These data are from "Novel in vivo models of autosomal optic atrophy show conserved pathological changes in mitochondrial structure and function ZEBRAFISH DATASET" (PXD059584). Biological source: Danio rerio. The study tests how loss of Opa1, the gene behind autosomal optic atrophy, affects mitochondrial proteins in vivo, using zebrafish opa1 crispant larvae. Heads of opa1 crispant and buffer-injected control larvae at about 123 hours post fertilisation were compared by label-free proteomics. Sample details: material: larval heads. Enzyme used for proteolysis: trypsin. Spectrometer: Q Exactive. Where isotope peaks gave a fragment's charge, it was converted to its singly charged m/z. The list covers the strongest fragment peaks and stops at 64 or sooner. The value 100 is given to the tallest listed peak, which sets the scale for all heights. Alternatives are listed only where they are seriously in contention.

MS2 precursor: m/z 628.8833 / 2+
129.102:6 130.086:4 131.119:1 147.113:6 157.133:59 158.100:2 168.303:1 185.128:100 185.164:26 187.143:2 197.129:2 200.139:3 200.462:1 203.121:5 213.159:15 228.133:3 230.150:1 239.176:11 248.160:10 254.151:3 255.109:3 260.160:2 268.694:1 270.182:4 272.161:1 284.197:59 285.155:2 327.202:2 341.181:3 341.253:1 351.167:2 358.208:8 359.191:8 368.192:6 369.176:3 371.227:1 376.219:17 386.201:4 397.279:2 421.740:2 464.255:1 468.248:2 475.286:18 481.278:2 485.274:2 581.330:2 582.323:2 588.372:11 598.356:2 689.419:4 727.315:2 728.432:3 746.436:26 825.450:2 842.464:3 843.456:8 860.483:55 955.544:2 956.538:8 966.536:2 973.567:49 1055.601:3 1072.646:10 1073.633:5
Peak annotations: 147.11 [y1 +K] | 248.16 [y2 +T] | 376.22 [y3 +Q] | 475.29 [y4 +V] | 588.37 [y5 +L] | 689.42 [y6 +T] | 746.44 [y7 +G] | 860.48 [y8 +N] | 973.57 [y9 +L] | 1072.65 [y10 +V] | 185.13 [b2 +AL] | 284.20 [b3 +V] | 397.28 [b4 +L] | 129.10 [y1-H2O] | 130.09 [y1-NH3] | 230.15 [y2-H2O] | 358.21 [y3-H2O] | 359.19 [y3-NH3] | 728.43 [y7-H2O] | 843.46 [y8-NH3] | 421.74 [y8-H2O++] | 956.54 [y9-NH3] | 1055.60 [y10-NH3] | 157.13 [a2] | 185.16 [int(LV-CO)] | 200.14 [int(LN-CO)] | 213.16 [int(LV)] | 228.13 [int(LN)] | 254.15 [int(GTL-H2O)] | 272.16 [int(GTL)] | 285.16 [int(LNG)] | 327.20 [int(VLN)] | 371.23 [int(GTLV)] | 386.20 [int(LNGT)]
ID: ALVLNGTLVQTK [near certain]
Modified residues: none
Molecular formula: C56H101N15O17
Explained intensity: 87%
Cleavages seen: 10 of 11
Measured neutral mass: 1255.752 Da
Residues the ladder does not order: A1-L2